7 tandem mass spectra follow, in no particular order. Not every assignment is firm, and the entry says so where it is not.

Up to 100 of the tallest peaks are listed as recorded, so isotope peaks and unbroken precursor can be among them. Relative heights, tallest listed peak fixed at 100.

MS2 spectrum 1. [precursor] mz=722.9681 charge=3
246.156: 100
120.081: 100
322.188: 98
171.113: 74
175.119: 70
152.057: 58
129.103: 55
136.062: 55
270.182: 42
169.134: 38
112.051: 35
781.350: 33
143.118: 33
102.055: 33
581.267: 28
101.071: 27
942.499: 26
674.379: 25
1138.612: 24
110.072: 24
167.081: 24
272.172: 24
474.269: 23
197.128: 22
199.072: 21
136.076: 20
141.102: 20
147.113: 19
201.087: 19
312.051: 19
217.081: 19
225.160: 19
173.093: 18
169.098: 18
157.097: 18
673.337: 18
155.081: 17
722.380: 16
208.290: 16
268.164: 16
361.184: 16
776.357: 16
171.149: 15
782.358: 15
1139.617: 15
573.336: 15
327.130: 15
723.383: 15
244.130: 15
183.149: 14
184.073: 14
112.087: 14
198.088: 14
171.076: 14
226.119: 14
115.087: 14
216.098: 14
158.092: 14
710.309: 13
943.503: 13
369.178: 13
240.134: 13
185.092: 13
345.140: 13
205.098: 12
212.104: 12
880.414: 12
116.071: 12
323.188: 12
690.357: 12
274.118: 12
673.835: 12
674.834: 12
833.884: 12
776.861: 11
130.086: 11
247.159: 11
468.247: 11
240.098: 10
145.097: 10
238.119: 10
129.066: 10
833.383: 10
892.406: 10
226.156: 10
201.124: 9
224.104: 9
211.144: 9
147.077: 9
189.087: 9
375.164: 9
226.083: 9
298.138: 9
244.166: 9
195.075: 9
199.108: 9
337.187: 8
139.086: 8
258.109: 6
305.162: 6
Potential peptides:
1. FGS(ph)ENGGSRDQAVAEGSDFR as its M+1 isotope, probability 98%
Peaks accounted for: 175.119 y1, 322.188 y2, 581.267 y5, 710.309 y6, 781.350 y7, 880.414 y8, 776.357 y15++, 833.383 y16++, 205.098 b2, 158.092 y1-NH3, 305.162 y2-NH3, 274.118 b3-H3PO4, 240.098 internal AEG-H2O, 258.109 internal AEG, 345.140 internal AEGS, 101.071 imm. Q, 102.055 imm. E, 112.087 imm. R-NH3, 120.081 imm. F, 323.188 y2 iso1, 776.861 y15++ iso1, 782.358 y7 iso1, 833.884 y16++ iso1

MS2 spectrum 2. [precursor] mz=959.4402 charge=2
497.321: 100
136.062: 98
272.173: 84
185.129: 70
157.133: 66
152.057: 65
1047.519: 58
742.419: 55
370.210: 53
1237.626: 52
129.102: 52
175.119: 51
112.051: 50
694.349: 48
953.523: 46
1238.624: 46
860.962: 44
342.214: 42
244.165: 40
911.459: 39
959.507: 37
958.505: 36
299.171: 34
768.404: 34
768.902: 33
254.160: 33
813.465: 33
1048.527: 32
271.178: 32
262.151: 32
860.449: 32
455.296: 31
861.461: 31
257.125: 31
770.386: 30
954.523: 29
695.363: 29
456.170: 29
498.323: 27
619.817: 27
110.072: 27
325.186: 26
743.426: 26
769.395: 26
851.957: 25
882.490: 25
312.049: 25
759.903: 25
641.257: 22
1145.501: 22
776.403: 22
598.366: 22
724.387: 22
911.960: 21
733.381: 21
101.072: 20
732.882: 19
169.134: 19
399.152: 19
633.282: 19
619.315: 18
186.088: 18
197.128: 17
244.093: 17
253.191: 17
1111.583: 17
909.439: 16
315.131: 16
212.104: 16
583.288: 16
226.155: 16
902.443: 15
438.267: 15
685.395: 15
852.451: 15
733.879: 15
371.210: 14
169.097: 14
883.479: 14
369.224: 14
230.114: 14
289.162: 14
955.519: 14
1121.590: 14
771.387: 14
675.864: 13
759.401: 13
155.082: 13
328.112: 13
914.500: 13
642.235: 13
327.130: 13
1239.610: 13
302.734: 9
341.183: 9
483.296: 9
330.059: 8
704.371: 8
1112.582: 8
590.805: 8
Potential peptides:
1. ALAGGLGS(ph)GTAS(ph)AGSTPRPK as its M+2 isotope, probability 85%
2. ALAGGLGSGT(ph)AS(ph)AGSTPRPK as its M+2 isotope, probability 10%
Localization is not certain.
Peaks accounted for under the best match: 244.165 y2, 497.321 y4, 598.366 y5, 685.395 y6, 742.419 y7, 813.465 y8, 185.129 b2, 370.210 b5, 483.296 b6, 129.102 y1-H2O, 226.155 y2-H2O, 882.490 y9-H3PO4, 953.523 y10-H3PO4, 1111.583 y12-H3PO4, 157.133 a2, 342.214 a5, 455.296 a6, 909.439 parent-H3PO4++, 186.088 internal AGG, 212.104 internal GTA-H2O, 230.114 internal GTA, 299.171 internal LAGG, 371.210 b5 iso1, 498.323 y4 iso1, 743.426 y7 iso1, 954.523 y10-H3PO4 iso1, 955.519 y10-H3PO4 iso2, 1112.582 y12-H3PO4 iso1

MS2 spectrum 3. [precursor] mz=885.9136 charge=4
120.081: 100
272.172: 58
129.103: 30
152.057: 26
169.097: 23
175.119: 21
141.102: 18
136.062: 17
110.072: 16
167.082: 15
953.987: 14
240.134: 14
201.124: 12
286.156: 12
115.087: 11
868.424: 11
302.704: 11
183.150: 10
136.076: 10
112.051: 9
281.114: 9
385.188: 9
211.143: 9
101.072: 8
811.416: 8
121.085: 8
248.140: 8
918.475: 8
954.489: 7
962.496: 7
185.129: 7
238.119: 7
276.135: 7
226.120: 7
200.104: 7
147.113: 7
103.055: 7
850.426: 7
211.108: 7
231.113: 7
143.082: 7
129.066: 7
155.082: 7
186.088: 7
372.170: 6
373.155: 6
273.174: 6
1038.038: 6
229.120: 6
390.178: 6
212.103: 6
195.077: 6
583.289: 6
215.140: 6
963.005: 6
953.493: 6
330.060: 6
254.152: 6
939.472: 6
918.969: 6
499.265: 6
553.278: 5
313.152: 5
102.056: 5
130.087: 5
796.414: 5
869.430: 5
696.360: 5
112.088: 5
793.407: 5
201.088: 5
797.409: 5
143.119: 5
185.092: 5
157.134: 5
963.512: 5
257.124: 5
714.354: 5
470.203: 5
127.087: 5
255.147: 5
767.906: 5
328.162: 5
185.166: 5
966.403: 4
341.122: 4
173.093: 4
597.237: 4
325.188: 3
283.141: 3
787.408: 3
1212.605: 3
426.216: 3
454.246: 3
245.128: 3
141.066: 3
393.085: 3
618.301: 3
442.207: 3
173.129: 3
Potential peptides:
1. QFNPLIHEFRPGATPFAPAFS(ph)PAGPSQASS(ph)PR as its M+1 isotope, probability 70%
2. QFNPLIHEFRPGAT(ph)PFAPAFSPAGPSQASS(ph)PR as its M+1 isotope, probability 15%
3. QFNPLIHEFRPGATPFAPAFS(ph)PAGPSQAS(ph)SPR as its M+1 isotope, probability 5%
Localization is not certain.
Peaks accounted for under the best match: 175.119 y1, 272.172 y2, 597.237 y5, 966.403 y9, 276.135 b2, 390.178 b3, 962.496 b17++, 255.147 y2-NH3, 499.265 y5-H3PO4, 714.354 y7-H3PO4, 868.424 y9-H3PO4, 939.472 y10-H3PO4, 372.170 b3-H2O, 373.155 b3-NH3, 470.203 b4-NH3, 583.289 b5-NH3, 953.493 b17-H2O++, 953.987 b17-NH3++, 1038.038 b19-NH3++, 101.072 a1, 248.140 a2, 127.087 internal PG-CO, 129.066 internal GA, 141.102 internal AP-CO, 155.082 internal PG, 167.082 internal PS-H2O, 169.097 internal AP, 173.093 internal AT, 183.150 internal PL-CO, 185.092 internal PS, 200.104 internal QA, 211.143 internal PL, 212.103 internal NP, 226.120 internal PGA, 240.134 internal APA, 245.128 internal PF, 313.152 internal PSQ, 325.188 internal NPL, 102.056 imm. E, 110.072 imm. H, 112.088 imm. R-NH3, 120.081 imm. F, 121.085 imm. F iso1, 273.174 y2 iso1, 869.430 y9-H3PO4 iso1, 954.489 b17-NH3++ iso1, 963.005 b17++ iso1, 963.512 b17++ iso2

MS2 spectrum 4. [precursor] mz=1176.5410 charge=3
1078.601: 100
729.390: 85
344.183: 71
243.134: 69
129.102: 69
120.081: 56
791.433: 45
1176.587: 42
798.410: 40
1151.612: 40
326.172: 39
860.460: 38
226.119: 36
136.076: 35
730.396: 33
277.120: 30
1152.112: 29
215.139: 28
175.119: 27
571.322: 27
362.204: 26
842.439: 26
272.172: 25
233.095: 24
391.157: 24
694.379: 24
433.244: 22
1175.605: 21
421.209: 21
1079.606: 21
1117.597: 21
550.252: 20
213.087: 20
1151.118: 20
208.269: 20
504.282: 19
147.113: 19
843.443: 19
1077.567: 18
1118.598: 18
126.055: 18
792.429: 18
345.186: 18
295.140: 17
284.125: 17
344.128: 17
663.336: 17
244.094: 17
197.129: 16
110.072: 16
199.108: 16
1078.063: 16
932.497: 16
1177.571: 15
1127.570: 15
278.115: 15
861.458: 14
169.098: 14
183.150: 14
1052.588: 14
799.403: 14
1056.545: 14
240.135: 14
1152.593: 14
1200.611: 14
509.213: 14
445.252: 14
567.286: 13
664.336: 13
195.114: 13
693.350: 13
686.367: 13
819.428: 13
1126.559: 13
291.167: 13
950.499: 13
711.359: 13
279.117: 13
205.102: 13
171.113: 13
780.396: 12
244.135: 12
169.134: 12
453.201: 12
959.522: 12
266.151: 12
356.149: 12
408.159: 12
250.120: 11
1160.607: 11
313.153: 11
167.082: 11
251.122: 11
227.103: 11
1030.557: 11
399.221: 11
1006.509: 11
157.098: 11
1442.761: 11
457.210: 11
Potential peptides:
1. FEKLEEEY(ph)NADMDDLGSVSGVSAVSTVQGNVR as its M+2 isotope, probability 70%
Peaks accounted for: 175.119 y1, 445.252 y4, 860.460 y8, 959.522 y9, 1030.557 y10, 1117.597 y11, 277.120 b2, 842.439 y8-H2O, 1442.761 y15-NH3, 120.081 imm. F, 136.076 imm. Y, 843.443 y8-H2O iso1, 861.458 y8 iso1, 1118.598 y11 iso1

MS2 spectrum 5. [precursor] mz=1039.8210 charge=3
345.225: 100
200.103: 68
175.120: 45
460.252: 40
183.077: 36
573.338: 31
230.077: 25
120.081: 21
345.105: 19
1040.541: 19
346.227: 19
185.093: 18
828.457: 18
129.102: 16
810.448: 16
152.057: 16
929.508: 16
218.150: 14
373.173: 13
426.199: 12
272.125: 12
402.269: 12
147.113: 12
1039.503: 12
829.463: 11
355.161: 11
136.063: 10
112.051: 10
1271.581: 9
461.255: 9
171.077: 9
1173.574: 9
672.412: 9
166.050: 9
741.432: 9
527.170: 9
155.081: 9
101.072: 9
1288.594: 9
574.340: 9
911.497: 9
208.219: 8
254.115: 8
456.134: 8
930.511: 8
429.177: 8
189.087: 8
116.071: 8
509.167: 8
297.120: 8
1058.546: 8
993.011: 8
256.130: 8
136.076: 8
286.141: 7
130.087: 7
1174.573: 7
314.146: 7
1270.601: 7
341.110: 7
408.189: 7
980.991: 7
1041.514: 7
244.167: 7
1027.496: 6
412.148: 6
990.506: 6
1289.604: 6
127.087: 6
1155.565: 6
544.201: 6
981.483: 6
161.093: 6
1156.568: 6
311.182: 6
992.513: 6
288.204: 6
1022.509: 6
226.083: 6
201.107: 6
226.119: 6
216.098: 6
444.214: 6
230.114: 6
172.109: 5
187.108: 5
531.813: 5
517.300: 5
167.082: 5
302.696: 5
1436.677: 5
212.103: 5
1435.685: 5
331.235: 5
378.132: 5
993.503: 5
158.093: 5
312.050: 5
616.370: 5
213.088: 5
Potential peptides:
1. STTTAQTDDLPGRPTSNSSQS(ph)TSVVDAIAK as its M+2 isotope, probability 30%
2. STTTAQTDDLPGRPTSNSSQST(ph)SVVDAIAK as its M+2 isotope, probability 20%
3. STTTAQTDDLPGRPTSNSS(ph)QSTSVVDAIAK as its M+2 isotope, probability 15%
4. STTTAQTDDLPGRPTSNSSQSTS(ph)VVDAIAK as its M+2 isotope, probability 10%
Localization is not certain.
Peaks accounted for under the best match: 147.113 y1, 218.150 y2, 331.235 y3, 402.269 y4, 517.300 y5, 616.370 y6, 1041.514 y20++, 1155.565 y22++, 189.087 b2, 129.102 y1-H2O, 130.087 y1-NH3, 992.513 y20-H3PO4++, 171.077 b2-H2O, 272.125 b3-H2O, 373.173 b4-H2O, 444.214 b5-H2O, 161.093 a2, 101.072 imm. Q, 993.011 y20-H3PO4++ iso1

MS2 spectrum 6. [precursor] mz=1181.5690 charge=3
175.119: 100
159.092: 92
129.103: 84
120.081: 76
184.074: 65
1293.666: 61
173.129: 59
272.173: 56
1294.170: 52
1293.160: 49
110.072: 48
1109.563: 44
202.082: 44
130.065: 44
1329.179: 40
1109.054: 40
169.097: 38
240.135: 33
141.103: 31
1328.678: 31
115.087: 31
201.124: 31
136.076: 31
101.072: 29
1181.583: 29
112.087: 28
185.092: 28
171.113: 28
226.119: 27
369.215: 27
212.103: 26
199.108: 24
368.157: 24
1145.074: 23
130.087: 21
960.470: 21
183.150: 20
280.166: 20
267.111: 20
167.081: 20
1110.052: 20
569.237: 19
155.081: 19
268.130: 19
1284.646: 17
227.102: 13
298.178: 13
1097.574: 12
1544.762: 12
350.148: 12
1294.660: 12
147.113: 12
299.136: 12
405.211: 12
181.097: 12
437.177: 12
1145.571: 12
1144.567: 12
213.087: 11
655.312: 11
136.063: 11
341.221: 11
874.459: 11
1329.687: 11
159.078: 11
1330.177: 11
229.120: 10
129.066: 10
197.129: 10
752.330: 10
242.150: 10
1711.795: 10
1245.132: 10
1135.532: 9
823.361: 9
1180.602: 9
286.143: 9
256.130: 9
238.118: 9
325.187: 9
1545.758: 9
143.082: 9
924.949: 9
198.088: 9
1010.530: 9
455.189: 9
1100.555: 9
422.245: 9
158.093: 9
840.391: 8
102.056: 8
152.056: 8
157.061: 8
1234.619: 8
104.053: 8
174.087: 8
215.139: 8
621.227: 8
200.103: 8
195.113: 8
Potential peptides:
1. NSSS(ph)QTSIAPSIAPSIAHSTTTSHSHNQLLTER as its M+2 isotope, probability 25%
2. NSS(ph)SQTSIAPSIAPSIAHSTTTSHSHNQLLTER as its M+2 isotope, probability 20%
3. NSSSQTS(ph)IAPSIAPSIAHSTTTSHSHNQLLTER as its M+2 isotope, probability 20%
4. NSSSQT(ph)SIAPSIAPSIAHSTTTSHSHNQLLTER as its M+2 isotope, probability 15%
Localization is not certain.
Peaks accounted for under the best match: 175.119 y1, 405.211 y3, 1010.530 y8, 1097.574 y9, 1234.619 y10, 924.949 y16++, 960.470 y17++, 1109.054 y20++, 1144.567 y21++, 1293.160 y24++, 1328.678 y25++, 202.082 b2, 158.093 y1-NH3, 1100.555 y20-NH3++, 1284.646 y24-NH3++, 184.074 b2-H2O, 174.087 a2, 238.118 internal APS-H2O, 256.130 internal APS, 280.166 internal PSI-H2O, 298.178 internal PSI, 369.215 internal SIAP, 101.072 imm. Q, 102.056 imm. E, 110.072 imm. H, 112.087 imm. R-NH3, 1109.563 y20++ iso1, 1145.074 y21++ iso1, 1145.571 y21++ iso2, 1293.666 y24++ iso1, 1294.170 y24++ iso2, 1329.179 y25++ iso1, 1329.687 y25++ iso2

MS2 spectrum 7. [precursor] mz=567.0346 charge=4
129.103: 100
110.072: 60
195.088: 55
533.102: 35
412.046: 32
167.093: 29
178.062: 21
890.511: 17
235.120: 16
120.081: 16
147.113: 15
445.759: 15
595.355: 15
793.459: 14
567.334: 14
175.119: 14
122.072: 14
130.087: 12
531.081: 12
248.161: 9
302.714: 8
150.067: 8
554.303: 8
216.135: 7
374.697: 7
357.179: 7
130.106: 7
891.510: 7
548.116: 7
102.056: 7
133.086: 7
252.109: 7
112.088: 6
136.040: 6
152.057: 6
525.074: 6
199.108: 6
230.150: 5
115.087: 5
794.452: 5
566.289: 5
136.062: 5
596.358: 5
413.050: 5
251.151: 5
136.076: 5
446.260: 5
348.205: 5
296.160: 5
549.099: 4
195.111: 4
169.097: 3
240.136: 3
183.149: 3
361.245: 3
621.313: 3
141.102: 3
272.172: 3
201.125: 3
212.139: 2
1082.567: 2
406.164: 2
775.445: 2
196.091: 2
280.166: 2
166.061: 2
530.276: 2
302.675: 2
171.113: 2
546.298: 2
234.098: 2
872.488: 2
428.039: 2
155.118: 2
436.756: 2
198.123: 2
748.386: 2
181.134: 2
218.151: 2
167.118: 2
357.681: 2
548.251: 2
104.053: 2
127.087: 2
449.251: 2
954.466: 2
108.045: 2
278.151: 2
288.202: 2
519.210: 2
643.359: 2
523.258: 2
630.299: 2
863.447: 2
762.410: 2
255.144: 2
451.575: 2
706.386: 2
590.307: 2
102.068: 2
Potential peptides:
1. GHGTGLRS(ph)PESSKPPTPHLTK as its M+1 isotope, probability 75%
2. GHGTGLRSPESS(ph)KPPTPHLTK as its M+1 isotope, probability 10%
3. GHGTGLRSPES(ph)SKPPTPHLTK as its M+1 isotope, probability 10%
Localization is not certain.
Peaks accounted for under the best match: 147.113 y1, 248.161 y2, 361.245 y3, 595.355 y5, 793.459 y7, 890.511 y8, 445.759 y8++, 195.088 b2, 252.109 b3, 523.258 b6, 129.103 y1-H2O, 130.087 y1-NH3, 230.150 y2-H2O, 775.445 y7-H2O, 436.756 y8-H2O++, 234.098 b3-H2O, 748.386 b8-H3PO4, 374.697 b8-H3PO4++, 167.093 a2, 278.151 internal PPT-H2O, 296.160 internal PPT, 348.205 internal PHL, 449.251 internal TPHL, 530.276 internal PPTPH, 643.359 internal PPTPHL, 102.056 imm. E, 110.072 imm. H, 112.088 imm. R-NH3, 130.106 y1-H2O iso1, 196.091 b2 iso1, 446.260 y8++ iso1, 596.358 y5 iso1, 891.510 y8 iso1

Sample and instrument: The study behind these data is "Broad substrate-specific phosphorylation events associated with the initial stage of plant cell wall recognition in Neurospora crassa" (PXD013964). The origin of the sample is Neurospora crassa. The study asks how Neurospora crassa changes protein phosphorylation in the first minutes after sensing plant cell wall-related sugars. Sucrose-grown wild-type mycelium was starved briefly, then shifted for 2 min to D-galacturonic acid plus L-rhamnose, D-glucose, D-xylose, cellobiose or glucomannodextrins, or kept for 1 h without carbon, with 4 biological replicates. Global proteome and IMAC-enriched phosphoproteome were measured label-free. Protease used: trypsin. Spectrometer: Q Exactive.